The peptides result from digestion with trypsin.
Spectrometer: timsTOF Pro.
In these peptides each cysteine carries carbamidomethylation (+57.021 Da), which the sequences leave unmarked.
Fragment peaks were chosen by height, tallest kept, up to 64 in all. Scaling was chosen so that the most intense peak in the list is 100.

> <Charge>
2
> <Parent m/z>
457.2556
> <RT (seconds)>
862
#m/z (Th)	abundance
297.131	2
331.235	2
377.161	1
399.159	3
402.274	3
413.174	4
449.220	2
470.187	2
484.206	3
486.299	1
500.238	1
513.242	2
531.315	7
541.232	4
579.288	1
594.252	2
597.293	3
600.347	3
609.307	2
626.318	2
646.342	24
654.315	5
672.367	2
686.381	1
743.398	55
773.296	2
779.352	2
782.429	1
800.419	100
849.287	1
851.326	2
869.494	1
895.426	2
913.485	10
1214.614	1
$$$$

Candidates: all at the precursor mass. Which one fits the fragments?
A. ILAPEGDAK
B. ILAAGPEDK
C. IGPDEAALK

Selected: C, IGPDEAALK. Ion matches (b and y): 1 for A, 1 for B and 7 for C.

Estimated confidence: confident
Ion assignments:
331.235  y(3)
402.274  y(4)
484.206  int PDEAA
531.315  y(5)
597.293  int PDEAAL
626.318  a(7)
646.342  y(6)
654.315  b(7)
743.398  y(7)
800.419  y(8)